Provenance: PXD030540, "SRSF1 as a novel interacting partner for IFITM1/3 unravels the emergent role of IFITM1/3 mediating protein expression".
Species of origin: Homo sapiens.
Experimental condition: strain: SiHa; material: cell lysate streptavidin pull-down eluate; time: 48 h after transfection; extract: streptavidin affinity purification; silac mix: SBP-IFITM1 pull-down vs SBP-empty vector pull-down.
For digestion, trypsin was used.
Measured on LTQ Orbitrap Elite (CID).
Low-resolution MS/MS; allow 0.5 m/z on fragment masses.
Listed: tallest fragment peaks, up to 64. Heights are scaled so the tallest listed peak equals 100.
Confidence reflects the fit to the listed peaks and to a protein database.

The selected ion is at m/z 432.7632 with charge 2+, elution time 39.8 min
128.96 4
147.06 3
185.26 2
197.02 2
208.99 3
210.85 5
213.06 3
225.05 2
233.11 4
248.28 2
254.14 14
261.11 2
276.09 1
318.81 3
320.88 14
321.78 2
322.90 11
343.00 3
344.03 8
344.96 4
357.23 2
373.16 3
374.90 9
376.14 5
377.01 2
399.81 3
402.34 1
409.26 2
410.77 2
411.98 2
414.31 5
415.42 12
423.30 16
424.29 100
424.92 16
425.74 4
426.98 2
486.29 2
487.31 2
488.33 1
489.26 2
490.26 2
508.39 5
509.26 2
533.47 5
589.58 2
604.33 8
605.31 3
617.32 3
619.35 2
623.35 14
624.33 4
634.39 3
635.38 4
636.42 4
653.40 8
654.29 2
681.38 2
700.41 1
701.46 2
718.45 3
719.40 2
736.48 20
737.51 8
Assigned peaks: 147.06 -> y1 +K | 508.39 -> y4 +FLT | 623.35 -> y5 +D | 736.48 -> y6 +I | 617.32 -> b5 | 624.33 -> y5 isotope | 737.51 -> y6 isotope
Peptide matches: {"KIDFLTK": 0.75, "KFVTELK": 0.20}
More than one peptide fits the precursor and some of the fragments.